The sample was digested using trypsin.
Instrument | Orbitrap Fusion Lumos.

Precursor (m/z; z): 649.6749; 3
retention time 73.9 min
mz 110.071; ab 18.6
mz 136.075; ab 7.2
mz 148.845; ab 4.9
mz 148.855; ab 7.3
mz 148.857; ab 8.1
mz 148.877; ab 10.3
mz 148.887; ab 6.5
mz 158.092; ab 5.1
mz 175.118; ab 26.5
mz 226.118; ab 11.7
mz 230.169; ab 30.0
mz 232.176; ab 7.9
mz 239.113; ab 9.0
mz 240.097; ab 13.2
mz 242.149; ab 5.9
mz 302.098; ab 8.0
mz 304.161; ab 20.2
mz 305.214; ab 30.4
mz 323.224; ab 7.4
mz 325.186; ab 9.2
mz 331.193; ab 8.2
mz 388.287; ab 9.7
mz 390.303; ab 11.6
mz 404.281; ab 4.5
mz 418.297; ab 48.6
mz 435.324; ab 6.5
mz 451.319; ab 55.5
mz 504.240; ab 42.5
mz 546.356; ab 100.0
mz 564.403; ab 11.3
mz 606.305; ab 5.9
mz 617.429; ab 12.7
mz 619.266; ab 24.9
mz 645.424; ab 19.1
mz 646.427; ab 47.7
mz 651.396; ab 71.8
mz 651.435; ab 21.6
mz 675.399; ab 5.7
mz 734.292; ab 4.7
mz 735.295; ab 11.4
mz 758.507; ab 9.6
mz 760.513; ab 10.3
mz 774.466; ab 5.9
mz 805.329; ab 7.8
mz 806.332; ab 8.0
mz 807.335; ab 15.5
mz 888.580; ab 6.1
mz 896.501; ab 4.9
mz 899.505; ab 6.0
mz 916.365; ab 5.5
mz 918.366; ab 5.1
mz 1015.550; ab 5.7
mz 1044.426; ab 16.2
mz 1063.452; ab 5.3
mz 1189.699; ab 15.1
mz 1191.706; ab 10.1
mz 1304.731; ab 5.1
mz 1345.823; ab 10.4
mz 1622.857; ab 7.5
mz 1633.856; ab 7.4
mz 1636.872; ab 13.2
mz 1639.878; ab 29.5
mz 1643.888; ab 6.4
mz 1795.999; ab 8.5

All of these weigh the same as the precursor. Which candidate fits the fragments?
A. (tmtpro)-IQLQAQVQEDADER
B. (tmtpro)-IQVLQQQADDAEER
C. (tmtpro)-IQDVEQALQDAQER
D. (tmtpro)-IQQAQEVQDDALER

Which one? B, (tmtpro)-IQVLQQQADDAEER.

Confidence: almost certain, 99%
Identified fragments: [(175.118, "y1"), (304.161, "y2"), (504.240, "y4"), (619.266, "y5"), (734.292, "y6"), (805.329, "y7"), (418.297, "b1"), (546.356, "b2"), (645.424, "b3"), (758.507, "b4"), (158.092, "y1-NH3"), (916.365, "y8-NH3"), (1044.426, "y9-NH3"), (390.303, "a1"), (617.429, "a3"), (302.098, "int(ADD)"), (305.214, "tag ion"), (806.332, "y7 M+1")]